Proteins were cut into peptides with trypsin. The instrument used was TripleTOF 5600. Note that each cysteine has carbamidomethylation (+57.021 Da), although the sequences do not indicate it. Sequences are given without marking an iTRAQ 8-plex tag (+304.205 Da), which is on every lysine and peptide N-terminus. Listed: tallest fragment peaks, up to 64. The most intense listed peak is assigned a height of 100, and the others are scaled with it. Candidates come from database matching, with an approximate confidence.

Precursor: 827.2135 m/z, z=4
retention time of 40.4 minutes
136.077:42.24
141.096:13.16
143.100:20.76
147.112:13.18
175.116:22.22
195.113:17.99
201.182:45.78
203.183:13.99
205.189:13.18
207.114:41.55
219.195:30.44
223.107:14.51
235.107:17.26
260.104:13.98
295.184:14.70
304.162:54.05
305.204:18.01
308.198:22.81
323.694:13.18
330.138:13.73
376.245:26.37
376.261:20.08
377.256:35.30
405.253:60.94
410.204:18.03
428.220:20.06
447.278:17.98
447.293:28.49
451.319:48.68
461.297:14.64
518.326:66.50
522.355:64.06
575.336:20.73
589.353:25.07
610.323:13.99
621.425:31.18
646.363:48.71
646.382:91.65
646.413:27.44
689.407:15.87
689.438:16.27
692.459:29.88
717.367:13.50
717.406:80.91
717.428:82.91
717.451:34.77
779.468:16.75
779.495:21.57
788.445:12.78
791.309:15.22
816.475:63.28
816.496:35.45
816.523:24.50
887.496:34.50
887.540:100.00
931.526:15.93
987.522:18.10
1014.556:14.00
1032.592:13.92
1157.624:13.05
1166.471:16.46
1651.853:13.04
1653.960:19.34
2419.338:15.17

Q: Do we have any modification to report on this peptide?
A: None.

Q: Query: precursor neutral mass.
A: With 1.00728 as the proton mass, (m/z − 1.00728) × 4 = 3304.825 Da.

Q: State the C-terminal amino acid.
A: Lysine, i.e. K.

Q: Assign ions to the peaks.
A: y1 at 451.319; y2 at 522.355; y3 at 621.425; y4 at 692.459; y5 at 779.495; y14(2+) at 887.496; y21 at 2419.338; b1 at 376.245; b2 at 447.293; b3 at 518.326; b4 at 589.353; b5 at 646.382; b6 at 717.428; b7 at 816.496; b8 at 887.540; PPI internal at 308.198; PPPI internal at 405.253

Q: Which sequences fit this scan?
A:
* AAAAGAVAPPPIPGSSVVTFTTMQSAVAK - near certain, 99%

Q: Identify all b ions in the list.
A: b1, b2, b3, b4, b5, b6, b7 and b8.

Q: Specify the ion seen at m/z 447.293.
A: m/z 447.293 = b2; the first 2 residues (AA), charge 1+.

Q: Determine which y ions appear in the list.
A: y1, y2, y3, y4, y5, y14 and y21.